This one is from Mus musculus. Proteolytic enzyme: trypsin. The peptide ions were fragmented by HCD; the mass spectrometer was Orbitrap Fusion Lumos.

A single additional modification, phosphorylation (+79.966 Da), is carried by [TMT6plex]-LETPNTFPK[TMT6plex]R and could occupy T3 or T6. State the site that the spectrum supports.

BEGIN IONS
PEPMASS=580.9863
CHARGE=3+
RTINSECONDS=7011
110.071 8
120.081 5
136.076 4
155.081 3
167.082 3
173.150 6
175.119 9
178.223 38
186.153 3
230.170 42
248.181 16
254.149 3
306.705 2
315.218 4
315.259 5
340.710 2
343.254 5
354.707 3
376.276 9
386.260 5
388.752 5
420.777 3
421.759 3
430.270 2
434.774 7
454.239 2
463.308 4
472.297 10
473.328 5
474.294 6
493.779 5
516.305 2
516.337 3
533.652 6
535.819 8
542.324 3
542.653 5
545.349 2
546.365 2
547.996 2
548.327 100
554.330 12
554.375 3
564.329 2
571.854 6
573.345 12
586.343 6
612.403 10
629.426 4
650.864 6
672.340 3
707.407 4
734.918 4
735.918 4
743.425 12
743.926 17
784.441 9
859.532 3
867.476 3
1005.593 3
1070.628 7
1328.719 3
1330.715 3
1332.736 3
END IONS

[TMT6plex]-LETPNT[Phospho]FPK[TMT6plex]R, with T6 as the site. Judged by b3 at 573.345 and b5 at 784.441, the fit is to T6 and not to T3.

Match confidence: 99%
Labelled peaks: [(175.12, "y1"), (629.43, "y3"), (315.22, "y3 2+"), (388.75, "y4 2+"), (343.25, "b1"), (472.30, "b2"), (573.35, "b3"), (784.44, "b5"), (612.40, "y3-NH3"), (306.71, "y3-NH3 2+"), (859.53, "y5-H3PO4"), (430.27, "y5-H3PO4 2+"), (1070.63, "y7-H3PO4"), (535.82, "y7-H3PO4 2+"), (586.34, "y8-H3PO4 2+"), (650.86, "y9-H3PO4 2+"), (867.48, "b6-H3PO4"), (315.26, "a1"), (545.35, "a3"), (548.33, "parent-H3PO4 3+"), (120.08, "immonium F"), (230.17, "tag ion")]